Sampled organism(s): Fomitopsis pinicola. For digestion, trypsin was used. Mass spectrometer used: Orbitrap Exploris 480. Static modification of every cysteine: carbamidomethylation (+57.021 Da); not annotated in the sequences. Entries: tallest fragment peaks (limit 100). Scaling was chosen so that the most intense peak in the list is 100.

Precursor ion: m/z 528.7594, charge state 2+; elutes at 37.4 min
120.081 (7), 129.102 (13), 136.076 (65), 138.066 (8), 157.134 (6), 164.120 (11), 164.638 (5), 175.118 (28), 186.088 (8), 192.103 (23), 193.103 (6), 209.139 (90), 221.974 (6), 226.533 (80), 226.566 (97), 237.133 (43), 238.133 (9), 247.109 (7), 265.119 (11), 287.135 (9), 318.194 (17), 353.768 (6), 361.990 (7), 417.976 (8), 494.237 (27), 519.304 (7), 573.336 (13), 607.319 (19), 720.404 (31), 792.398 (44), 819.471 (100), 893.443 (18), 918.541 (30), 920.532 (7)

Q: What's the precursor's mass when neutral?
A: 1055.504 Da = 2 × (m/z − 1.00728).

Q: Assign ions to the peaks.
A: 136.076 imm Y, 792.398 y7, 175.118 y1, 494.237 y4, 607.319 y5, 893.443 y8, 265.119 b2, 287.135 internal TGQ, 120.081 imm F, 247.109 b2-18

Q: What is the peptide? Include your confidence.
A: YTGQLGFDR - near certain
Likely also present: HVVFGEVIR, charge 2, m/z 528.30; its peaks: 237.133 b2, 573.336 y5, 720.404 y6, 819.471 y7, 918.541 y8